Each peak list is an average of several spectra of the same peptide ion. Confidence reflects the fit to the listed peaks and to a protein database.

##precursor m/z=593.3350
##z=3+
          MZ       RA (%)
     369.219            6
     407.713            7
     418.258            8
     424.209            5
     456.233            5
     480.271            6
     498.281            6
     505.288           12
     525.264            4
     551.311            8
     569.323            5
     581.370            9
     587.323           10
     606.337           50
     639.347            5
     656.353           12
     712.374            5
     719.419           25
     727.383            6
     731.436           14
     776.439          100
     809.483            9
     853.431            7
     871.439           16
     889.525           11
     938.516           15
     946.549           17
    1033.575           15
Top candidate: LTISTASASGLGLTSTAVK - 0.99
Modified residues: none
Calculated monoisotopic mass: 1776.9833 Da
Order taken from the database: L1-A6, S7-A8, T16-K19
Peak identities: y4 = 418.258, y5 +S = 505.288, y6 +T = 606.337, y7 +L = 719.419, y8 +G = 776.439, y9 +L = 889.525, y10 +G = 946.549, y11 +S = 1033.575, b6 = 587.323, b5-18 = 498.281, b6-18 = 569.323, b7-18 = 656.353, b8-18 = 727.383, b10-18 = 871.439

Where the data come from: Species of origin: Zea mays. Which fragmentation method? CID.